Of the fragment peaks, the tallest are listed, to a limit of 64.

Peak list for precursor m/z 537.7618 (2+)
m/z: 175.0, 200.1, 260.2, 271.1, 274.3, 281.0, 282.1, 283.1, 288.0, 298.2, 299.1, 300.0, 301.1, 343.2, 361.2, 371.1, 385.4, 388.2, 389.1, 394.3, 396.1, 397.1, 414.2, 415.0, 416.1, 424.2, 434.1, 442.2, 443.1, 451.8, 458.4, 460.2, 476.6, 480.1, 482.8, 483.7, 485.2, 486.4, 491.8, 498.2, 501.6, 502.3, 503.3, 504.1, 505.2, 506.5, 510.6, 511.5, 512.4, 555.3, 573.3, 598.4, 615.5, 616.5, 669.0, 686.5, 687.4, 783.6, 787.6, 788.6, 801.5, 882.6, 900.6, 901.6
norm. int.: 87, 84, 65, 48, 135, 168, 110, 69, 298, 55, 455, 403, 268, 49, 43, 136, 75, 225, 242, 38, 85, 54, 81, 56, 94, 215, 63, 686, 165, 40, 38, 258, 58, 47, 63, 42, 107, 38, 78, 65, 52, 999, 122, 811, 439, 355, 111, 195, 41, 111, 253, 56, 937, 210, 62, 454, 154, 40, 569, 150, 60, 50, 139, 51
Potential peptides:
- (cam)-DDTALNNVR	50%
- DD(cam)TALNNVR	10%
- D(cam)DTALNNVR	10%
The doubt is over which residue is modified.
Observed mass: 1073.509 Da
Annotation, assuming the first: {"y1": 175.0, "y2": 274.3, "y3": 388.2, "y4": 502.3, "y5": 615.5, "y6": 686.5, "y7": 787.6, "y7++": 394.3, "y8++": 451.8, "b2": 288.0, "b3": 389.1, "b4": 460.2, "b5": 573.3, "b7": 801.5, "b8": 900.6, "y5-NH3": 598.4, "b4-H2O": 442.2, "b5-H2O": 555.3, "b8-H2O": 882.6, "a2": 260.2, "a3": 361.2, "b4-H2O isotope": 443.1, "y4 isotope": 503.3, "y5 isotope": 616.5, "y7 isotope": 788.6, "b8 isotope": 901.6}

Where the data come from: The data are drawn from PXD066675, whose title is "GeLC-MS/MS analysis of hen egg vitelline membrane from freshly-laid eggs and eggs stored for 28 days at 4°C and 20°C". Sampled organism(s): Gallus gallus. Conditions of this sample: strain: Lohmann Tradition laying hens; material: egg vitelline membrane; time: 28 days storage; treatment: storage at 4 °C. The digesting enzyme was trypsin. Analysis was carried out on LTQ Orbitrap Velos. Fragments were measured at unit resolution, so match them within 0.5 m/z.